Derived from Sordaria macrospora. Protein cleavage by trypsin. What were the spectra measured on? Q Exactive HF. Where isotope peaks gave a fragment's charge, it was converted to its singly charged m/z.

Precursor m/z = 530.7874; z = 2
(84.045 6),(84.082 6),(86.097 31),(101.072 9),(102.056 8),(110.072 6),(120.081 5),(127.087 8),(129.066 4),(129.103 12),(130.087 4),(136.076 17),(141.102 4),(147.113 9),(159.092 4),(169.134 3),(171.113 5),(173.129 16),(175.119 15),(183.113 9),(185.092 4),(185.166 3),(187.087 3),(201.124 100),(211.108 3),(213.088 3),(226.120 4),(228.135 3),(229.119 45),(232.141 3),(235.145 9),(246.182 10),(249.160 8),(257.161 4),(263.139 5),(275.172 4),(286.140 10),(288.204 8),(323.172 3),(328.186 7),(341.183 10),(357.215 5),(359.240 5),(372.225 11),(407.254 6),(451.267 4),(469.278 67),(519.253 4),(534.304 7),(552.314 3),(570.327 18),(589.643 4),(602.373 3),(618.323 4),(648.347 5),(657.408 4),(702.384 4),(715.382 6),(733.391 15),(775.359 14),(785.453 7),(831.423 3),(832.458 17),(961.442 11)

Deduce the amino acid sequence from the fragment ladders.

Precursor at m/z 530.7874 and 2+, hence neutral mass 1059.560 Da.

The y ladder begins at 19.018 (water plus a proton) and is read from the C-terminus:
y1 147.113: +128.095 = K
y2 275.172: +128.059 = Q
y3 372.225: +97.053 = P
y4 469.278: +97.053 = P
y5 570.327: +101.049 = T
y6 733.391: +163.064 = Y
y7 832.458: +99.067 = V
Taking the last y ion from MH+ leaves 228.11 = a gap that fits D + L/I, or E + V, or M + P (order open)

From a start of one proton (1.007), the b ions read from the N-terminal end:
b2 229.119: +228.112 = a gap that fits D + L/I, or E + V, or M + P (order open)
b3 328.186: +99.067 = V

So far the sequence reads [228.112]VYTPPQK, with masses in place of the unread parts.

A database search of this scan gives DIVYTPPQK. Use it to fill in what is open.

DI accounts for the 228.112 gap (calc. 228.111).
The whole peptide comes to 1059.560 Da, against 1059.560 measured.

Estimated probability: 0.99
Labelled peaks: {"Q-NH3 immonium": 84.045, "K-NH3 immonium": 84.082, "L/I immonium": 86.097, "Q immonium": 101.072, "y1-H2O": 129.103, "y1-NH3": 130.087, "Y immonium": 136.076, "y1": 147.113, "a2": 201.124, "b2-H2O": 211.108, "int(PQ)": 226.120, "b2": 229.119, "y4++": 235.145, "y2-H2O": 257.161, "int(VY)": 263.139, "y2": 275.172, "int(PPQ)": 323.172, "b3": 328.186, "y3": 372.225, "y4-H2O": 451.267, "y4": 469.278, "y5-H2O": 552.314, "y5": 570.327, "y6-H2O": 715.382, "y6": 733.391, "y7": 832.458}